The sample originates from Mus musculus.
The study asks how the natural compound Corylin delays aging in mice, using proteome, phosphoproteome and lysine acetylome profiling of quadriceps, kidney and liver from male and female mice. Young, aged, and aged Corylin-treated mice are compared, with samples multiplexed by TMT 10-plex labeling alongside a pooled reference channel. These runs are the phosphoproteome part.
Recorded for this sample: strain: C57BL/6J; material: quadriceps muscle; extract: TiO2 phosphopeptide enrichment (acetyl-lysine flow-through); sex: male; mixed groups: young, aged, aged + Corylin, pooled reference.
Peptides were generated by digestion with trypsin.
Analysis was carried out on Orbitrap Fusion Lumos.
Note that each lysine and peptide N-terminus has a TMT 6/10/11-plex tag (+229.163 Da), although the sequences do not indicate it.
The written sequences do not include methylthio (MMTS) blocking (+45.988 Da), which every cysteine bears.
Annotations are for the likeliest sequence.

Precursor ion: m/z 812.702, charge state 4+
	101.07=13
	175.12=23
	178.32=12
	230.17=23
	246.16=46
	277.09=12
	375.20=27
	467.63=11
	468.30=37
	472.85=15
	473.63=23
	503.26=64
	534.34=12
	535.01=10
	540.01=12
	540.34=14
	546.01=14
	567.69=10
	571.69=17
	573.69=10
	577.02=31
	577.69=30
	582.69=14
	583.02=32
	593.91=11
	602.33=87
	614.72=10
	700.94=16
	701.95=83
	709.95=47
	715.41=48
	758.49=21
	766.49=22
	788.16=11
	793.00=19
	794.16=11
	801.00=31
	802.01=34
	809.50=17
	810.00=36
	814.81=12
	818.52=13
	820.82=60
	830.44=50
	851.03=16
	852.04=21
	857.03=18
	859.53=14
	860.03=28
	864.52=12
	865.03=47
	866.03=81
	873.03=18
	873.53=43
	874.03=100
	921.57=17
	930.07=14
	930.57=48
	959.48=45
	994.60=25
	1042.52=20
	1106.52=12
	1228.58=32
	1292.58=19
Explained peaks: 602.33 -> y5, 701.95 -> b6 2+, 866.03 -> b9 2+, 503.26 -> y4, 830.44 -> y7, 715.41 -> y6, 246.16 -> y2, 959.48 -> y8, 468.30 -> b6 3+, 802.01 -> b8 2+, 577.69 -> b9 3+, 375.20 -> y3, 175.12 -> y1, 230.17 -> cleaved tag, 758.49 -> b7 2+, 793.00 -> b8-H2O 2+, 857.03 -> b9-H2O 2+, 472.85 -> b2 2+, 101.07 -> Q immonium, 593.91 -> b4 2+, 535.01 -> b8 3+
Peptide call: KKLETDISQIQGEMEDIVQEAR (secure)
Molecular formula: C131[13C]12H242N33[15N]3O46S; Cleavages seen: 14 of 21; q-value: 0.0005; Neutral mass: 3246.779 Da; Stretches of unproven order: K1-K2, L3-E4, T5-D6, I10-M14